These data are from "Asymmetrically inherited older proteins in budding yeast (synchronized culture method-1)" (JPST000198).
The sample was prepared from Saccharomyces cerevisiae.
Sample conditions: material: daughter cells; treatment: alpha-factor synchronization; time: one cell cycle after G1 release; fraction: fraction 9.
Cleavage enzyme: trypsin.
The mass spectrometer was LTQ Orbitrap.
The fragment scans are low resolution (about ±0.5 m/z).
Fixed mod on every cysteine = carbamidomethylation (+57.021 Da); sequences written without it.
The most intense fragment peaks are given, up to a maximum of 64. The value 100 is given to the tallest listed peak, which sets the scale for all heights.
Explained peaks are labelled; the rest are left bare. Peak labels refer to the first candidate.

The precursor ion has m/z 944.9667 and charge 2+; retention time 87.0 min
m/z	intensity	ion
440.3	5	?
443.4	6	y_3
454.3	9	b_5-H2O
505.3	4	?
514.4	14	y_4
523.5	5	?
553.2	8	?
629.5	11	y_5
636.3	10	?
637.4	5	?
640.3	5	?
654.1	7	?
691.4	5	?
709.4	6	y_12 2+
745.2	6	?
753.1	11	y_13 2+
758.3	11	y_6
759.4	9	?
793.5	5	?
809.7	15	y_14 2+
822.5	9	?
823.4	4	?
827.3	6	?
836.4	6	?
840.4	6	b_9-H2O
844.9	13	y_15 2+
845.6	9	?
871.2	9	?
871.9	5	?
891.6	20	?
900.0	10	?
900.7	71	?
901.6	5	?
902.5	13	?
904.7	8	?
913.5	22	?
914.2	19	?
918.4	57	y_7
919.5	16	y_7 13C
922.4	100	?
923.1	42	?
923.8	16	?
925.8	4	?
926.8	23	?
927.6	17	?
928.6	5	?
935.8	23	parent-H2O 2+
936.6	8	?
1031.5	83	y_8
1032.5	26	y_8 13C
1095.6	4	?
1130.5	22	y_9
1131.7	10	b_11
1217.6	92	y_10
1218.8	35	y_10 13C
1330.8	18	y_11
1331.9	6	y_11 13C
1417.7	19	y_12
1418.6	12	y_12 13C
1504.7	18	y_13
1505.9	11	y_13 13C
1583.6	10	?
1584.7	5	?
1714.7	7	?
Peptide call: SIALSSISVLCEDAHMR
Confidence in the match: 99%
Also possible: nothing close
Modifications: only the fixed ones; Calculated monoisotopic mass: 1887.9183 Da; Intensity explained: 51%; Protein: Synchronized import protein 1 (SYO1, Q07395); Location: 53-69